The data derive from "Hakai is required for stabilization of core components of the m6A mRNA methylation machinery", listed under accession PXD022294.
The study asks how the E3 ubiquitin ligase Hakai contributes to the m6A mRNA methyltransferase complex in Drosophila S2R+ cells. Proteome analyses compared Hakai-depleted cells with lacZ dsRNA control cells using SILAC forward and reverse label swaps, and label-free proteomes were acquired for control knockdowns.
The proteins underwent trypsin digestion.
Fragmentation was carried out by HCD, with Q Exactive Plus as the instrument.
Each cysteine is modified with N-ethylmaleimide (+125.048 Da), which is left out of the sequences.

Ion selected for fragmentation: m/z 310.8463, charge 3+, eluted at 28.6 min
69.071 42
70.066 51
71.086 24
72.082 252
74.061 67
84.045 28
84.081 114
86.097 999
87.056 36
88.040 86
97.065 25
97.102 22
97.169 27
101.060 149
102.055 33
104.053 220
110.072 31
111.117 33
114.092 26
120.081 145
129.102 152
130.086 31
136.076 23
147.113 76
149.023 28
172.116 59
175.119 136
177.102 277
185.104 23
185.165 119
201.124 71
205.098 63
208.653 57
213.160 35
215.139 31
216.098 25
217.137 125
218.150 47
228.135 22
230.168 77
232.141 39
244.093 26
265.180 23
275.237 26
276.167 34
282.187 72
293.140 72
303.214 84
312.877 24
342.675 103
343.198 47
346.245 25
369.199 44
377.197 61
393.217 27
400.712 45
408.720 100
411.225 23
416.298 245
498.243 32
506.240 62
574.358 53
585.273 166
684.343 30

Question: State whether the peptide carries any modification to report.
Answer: Modifications to report: none.

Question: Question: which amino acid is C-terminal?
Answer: Lysine [K].

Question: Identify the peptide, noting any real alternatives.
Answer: LNEDLKAK
Estimated probability: 0.99

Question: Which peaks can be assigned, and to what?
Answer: 147.113 (y1), 74.061 (y1^2), 218.150 (y2), 346.245 (y3), 230.168 (y4^2), 574.358 (y5), 228.135 (b2), 129.102 (y1-H2O), 130.086 (y1-NH3), 201.124 (y2-NH3), 343.198 (y6-H2O^2), 400.712 (y7-NH3^2), 84.045 (Imm-E-H2O), 84.081 (Imm-K-NH3), 86.097 (Imm-L/I), 87.056 (Imm-N), 88.040 (Imm-D), 102.055 (Imm-E)

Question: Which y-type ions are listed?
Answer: y1, y2, y3, y4 and y5.

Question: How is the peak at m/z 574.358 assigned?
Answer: The ion y5 accounts for m/z 574.358: the last 5 residues (DLKAK), charge 1+.

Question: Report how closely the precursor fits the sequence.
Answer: m/z (calc) = 310.8467; error = -1.2 ppm.

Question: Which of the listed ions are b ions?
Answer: b2.